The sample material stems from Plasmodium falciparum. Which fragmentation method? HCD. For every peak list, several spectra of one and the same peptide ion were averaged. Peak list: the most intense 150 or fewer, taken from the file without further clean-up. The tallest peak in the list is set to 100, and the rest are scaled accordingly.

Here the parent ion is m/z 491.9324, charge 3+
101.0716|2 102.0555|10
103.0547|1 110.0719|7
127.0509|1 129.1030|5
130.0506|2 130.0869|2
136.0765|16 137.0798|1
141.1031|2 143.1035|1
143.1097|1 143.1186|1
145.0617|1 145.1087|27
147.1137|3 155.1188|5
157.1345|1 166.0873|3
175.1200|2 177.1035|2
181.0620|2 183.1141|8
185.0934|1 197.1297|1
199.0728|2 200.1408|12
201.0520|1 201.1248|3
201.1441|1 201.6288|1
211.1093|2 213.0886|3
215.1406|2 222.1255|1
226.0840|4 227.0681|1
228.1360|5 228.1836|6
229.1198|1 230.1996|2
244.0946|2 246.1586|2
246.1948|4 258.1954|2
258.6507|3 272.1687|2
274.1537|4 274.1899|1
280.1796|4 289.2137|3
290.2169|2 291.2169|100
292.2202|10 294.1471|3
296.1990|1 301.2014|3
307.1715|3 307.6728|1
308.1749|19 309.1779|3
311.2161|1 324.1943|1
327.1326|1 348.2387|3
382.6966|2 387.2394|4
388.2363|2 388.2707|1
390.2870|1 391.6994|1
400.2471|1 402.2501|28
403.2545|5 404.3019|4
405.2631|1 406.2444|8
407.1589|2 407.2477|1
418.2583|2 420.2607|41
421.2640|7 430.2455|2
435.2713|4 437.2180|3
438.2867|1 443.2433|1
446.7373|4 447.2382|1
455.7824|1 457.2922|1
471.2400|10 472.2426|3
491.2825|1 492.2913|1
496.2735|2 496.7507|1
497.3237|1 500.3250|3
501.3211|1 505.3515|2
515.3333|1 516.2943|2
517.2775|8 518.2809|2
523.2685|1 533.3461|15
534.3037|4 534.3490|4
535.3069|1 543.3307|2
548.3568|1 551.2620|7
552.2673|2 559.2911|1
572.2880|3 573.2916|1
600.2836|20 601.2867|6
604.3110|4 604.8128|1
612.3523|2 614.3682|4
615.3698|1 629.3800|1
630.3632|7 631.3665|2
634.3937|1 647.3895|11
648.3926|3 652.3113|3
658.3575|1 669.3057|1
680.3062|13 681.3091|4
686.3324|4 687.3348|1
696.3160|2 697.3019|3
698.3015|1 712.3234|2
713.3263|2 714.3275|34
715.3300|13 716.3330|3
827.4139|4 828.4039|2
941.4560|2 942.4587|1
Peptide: (itraq4)-YYENINIEK(itraq4) [0.99]
PTMs: an iTRAQ 4-plex tag on the N-terminus and an iTRAQ 4-plex tag on K9; Molecular formula: C62[13C]6H104N14[15N]2O20; Monoisotopic mass: 1472.7755 Da; Residues whose order the peaks leave open: none
What each peak is:
ion	m/z
imm E	102.0555
imm Y	136.0765
imm Y iso1	137.0798
cleaved tag	145.1087
internal NI-CO	200.1408
internal NI-CO iso1	201.1441
internal EN-H2O	226.0840
internal NI	228.1360
internal EN	244.0946
y1-NH3+	274.1899
a1+	280.1796
y1+	291.2169
y1+ iso1	292.2202
b1+	308.1749
b1+ iso1	309.1779
y2-H2O+	402.2501
y2-H2O+ iso1	403.2545
internal YEN	407.1589
y2+	420.2607
y2+ iso1	421.2640
a2+	443.2433
b2+	471.2400
b2+ iso1	472.2426
y3-H2O+	515.3333
y3+	533.3461
y3+ iso1	534.3490
a3+	572.2880
a3+ iso1	573.2916
b3+	600.2836
b3+ iso1	601.2867
y4-H2O+	629.3800
y4-NH3+	630.3632
y4-NH3+ iso1	631.3665
y4+	647.3895
y4+ iso1	648.3926
a4+	686.3324
a4+ iso1	687.3348
b4-H2O+	696.3160
b4-NH3+	697.3019
b4-NH3+ iso1	698.3015
b4+	714.3275
b4+ iso1	715.3300
b4+ iso2	716.3330
b5+	827.4139
b5+ iso1	828.4039
b6+	941.4560
b6+ iso1	942.4587